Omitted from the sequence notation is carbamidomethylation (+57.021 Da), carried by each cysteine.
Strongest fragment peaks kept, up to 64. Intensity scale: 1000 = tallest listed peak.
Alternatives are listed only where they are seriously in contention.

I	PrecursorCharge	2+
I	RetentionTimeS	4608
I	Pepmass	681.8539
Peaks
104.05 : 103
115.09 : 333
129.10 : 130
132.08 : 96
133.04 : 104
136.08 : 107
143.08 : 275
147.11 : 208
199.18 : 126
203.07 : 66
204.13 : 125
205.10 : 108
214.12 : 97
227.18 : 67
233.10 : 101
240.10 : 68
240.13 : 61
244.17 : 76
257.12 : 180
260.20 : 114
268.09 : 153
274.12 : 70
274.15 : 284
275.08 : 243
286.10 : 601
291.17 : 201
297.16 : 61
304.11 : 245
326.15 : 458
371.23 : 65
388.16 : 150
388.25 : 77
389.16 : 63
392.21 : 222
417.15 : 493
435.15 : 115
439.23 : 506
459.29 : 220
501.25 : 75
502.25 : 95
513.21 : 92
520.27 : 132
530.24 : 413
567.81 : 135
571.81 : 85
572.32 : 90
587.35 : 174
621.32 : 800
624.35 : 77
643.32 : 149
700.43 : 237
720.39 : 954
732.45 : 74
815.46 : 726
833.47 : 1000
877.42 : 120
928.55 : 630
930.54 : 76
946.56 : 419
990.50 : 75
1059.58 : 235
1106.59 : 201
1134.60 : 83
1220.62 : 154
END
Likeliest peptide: (carb)-VNCLLVTQTSGK, probability 99%
Formula: C56H99N17O20S
Intensity explained: 63%
Protein match: Zinc finger protein 106 (ZNF106, Q9H2Y7)
Residues: 1574-1585
Protein's organism: Homo sapiens
Order not shown by the fragments: none
Fragment assignments: 147.11 is y1; 204.13 is y2; 291.17 is y3; 392.21 is y4; 520.27 is y5; 621.32 is y6; 720.39 is y7; 833.47 is y8; 946.56 is y9; 1106.59 is y10; 1220.62 is y11; 143.08 is b1; 257.12 is b2; 417.15 is b3; 530.24 is b4; 643.32 is b5; 129.10 is y1-H2O; 815.46 is y8-H2O; 928.55 is y9-H2O; 240.10 is b2-NH3; 513.21 is b4-NH3; 115.09 is a1; 389.16 is a3; 199.18 is LL-CO internal; 227.18 is LL internal; 274.12 is CL internal; 275.08 is NC internal; 388.16 is NCL internal; 501.25 is NCLL internal; 133.04 is imm(C(cam))

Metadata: Species: Homo sapiens. Recorded for this sample: strain: U2OS; treatment: hydroxyurea; time: 2 h; extract: His10-SUMO-2 conjugate purification (denaturing). The digesting enzyme was trypsin. Precursors were fragmented using HCD.